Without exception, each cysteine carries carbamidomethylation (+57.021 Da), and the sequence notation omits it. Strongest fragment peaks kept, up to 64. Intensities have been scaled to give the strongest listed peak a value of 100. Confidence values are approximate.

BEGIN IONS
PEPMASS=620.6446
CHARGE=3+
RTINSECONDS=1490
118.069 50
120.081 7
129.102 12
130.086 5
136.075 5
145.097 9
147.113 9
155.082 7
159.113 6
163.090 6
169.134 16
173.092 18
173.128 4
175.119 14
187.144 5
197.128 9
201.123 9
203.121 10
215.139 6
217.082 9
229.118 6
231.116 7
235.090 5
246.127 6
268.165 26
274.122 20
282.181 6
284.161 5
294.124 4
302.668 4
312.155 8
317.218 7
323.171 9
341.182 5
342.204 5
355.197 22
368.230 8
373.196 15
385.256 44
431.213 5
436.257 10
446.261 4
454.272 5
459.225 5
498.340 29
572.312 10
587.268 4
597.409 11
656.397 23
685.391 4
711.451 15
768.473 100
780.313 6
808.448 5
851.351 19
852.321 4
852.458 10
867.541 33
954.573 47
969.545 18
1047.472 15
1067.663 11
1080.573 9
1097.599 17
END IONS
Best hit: MVVELIQPVACEQGMR (prob. 0.90)
PTMs: only the fixed ones
Calculated mass: 1858.9103 Da
Intensity explained: 11%
Cleavages seen: 8 of 15
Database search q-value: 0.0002
From protein: Elongation factor Tu (LOC100830133, I1IB68)
Residues: 436-451
Organism: Brachypodium distachyon
Precursor neutral mass: 1858.912 Da
Order taken from the database: M1-V2, V3-E4, P8-V9, C11-M15
Peak identities:
y7: 851.351
y9: 1047.472
y1: 175.119
b5: 572.312
a2: 203.121
b2: 231.116
y6: 780.313
b4: 459.225
b6: 685.391
Likely interfering peptide: ATLSVGNVLPLR, charge 2, m/z 620.38; its peaks: b2 173.092, y3 385.256, y4 498.340, y5 597.409, y6 711.451, y7 768.473, y8 867.541, y9 954.573, y10 1067.663

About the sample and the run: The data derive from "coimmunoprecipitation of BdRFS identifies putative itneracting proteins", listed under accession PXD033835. Sample organism: Brachypodium distachyon. Digestion enzyme: trypsin. The mass spectrometer used was Q Exactive HF, with HCD as the fragmentation method.